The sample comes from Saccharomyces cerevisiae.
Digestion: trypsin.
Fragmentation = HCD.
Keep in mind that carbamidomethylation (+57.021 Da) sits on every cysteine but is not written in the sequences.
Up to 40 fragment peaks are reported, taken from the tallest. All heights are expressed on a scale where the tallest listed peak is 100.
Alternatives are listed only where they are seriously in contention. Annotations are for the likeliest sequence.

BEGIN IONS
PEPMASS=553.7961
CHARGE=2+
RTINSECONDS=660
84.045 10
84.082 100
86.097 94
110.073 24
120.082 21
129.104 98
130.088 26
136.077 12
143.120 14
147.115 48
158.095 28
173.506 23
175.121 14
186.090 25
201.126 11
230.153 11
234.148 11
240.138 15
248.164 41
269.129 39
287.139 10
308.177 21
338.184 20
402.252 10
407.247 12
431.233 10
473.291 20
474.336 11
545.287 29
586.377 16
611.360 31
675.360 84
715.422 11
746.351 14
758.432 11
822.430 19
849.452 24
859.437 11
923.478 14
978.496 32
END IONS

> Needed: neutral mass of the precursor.
The neutral mass is 1105.578 Da, from (m/z − 1.00728) × 2.

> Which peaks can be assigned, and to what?
84.045 is immonium E-H2O, 84.082 is immonium K-NH3, 86.097 is immonium L/I, 129.104 is y1-H2O, 130.088 is y1-NH3, 147.115 is y1, 230.153 is a2, 240.138 is b2-H2O, 248.164 is y2, 474.336 is y4, 545.287 is prec-NH3++, 746.351 is b6, 849.452 is y7, 859.437 is b7, 978.496 is y8

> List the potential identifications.
KEEMDLITK - 99%

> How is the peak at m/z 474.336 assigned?
The peak at m/z 474.336 comes from y4, that is, the last 4 residues (LITK), charge 1+.

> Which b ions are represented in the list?
b6 and b7.